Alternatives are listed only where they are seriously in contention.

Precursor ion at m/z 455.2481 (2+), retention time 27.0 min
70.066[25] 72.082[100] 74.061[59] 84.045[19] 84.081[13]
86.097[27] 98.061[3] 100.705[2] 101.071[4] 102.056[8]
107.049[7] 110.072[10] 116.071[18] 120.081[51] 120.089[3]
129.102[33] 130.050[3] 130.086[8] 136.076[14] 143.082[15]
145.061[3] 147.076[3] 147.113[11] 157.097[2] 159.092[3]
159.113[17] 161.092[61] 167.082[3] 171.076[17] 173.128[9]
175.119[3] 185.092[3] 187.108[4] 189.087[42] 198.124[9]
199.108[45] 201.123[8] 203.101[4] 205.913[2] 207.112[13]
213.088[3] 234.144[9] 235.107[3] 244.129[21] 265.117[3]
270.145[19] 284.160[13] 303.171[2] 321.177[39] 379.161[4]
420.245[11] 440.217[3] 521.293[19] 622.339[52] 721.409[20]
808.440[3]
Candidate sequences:
1. TSVTTVSSK (99%)
Modifications: none; Molecular formula: C37H68N10O16; Precursor mass error: +0.2 ppm; Explained intensity: 62%; Bonds covered: 8 of 8; Source protein: Keratin 4 (krt4, F1QK60); Taxon: Danio rerio; Neutral mass: 908.482 Da
Ions assigned: y1 (147.11); y2 (234.14); y3 (321.18); y4 (420.25); y5 (521.29); y6 (622.34); y7 (721.41); y8 (808.44); b2 (189.09); y1-H2O (129.10); y1-NH3 (130.09); b2-H2O (171.08); b3-H2O (270.15); a1 (74.06); a2 (161.09); internal SV-CO (159.11); internal VT-CO (173.13); internal TT-H2O (185.09); internal SV (187.11); internal VT (201.12); internal TT (203.10); immonium V (72.08); immonium K-NH3 (84.08)

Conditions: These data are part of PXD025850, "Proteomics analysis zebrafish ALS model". The biological material was derived from Danio rerio. Proteomics of 6 day old zebrafish larvae comparing a stable C9orf72 knockdown line (C9-miR, synthetic miRNA) with wild-type siblings. The study asks how reduced C9orf72 function alters the larval proteome in an ALS/FTD model. Sample conditions: material: whole larvae; time: 6 days post fertilization. Cleaved with trypsin. MS/MS acquired on Q Exactive.